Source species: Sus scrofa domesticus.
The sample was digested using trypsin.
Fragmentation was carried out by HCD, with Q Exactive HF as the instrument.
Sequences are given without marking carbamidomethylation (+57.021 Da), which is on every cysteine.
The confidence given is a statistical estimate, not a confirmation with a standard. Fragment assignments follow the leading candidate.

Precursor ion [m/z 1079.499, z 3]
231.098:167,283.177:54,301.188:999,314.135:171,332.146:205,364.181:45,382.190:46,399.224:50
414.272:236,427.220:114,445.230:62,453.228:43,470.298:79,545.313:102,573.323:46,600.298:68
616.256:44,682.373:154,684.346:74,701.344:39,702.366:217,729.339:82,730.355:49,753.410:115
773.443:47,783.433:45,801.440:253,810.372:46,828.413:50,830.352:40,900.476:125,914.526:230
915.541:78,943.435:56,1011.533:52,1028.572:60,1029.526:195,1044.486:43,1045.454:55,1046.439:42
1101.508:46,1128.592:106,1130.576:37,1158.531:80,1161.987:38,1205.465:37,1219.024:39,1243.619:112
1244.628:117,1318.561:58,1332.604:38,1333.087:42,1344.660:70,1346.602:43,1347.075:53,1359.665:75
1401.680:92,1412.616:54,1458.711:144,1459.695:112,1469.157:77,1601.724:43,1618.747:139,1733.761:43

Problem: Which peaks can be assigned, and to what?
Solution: 231.098 -> b2, 283.177 -> y3-H2O, 301.188 -> y3, 314.135 -> b3-H2O, 332.146 -> b3, 382.190 -> int HML, 414.272 -> y4, 427.220 -> b4-H2O, 445.230 -> b4, 453.228 -> int AHML, 470.298 -> int IKEV, 545.313 -> y5, 573.323 -> b5, 682.373 -> y6, 701.344 -> y13^2, 702.366 -> b6, 753.410 -> y7, 773.443 -> a7, 783.433 -> b7-H2O, 801.440 -> b7, 900.476 -> y8, 914.526 -> b8, 1011.533 -> b9-NH3, 1028.572 -> b9, 1029.526 -> y9, 1046.439 -> b20-NH3^2, 1128.592 -> y10, 1161.987 -> y22^2, 1243.619 -> y11, 1244.628 -> b11, 1344.660 -> y12, 1346.602 -> b25^2, 1359.665 -> b12, 1401.680 -> y13, 1458.711 -> y14, 1601.724 -> b15-NH3, 1618.747 -> b15, 1733.761 -> y16

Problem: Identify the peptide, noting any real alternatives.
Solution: TETIKEVINSEDGSDCGGTDVEFAHMLPGK, probability 0.99

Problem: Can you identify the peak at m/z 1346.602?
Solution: Identity of m/z 1346.602: b25^2 - the first 25 residues (TETIKEVINSEDGSDCGGTDVEFAH), charge 2+.

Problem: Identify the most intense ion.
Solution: The peak at m/z 301.188 is the ion y3, which here means the last 3 residues (PGK), charge 1+.

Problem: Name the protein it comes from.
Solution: Fibrinogen alpha chain (A0A8D1JIP8), residues 541 to 570; it is shared, with other genes numbering 15.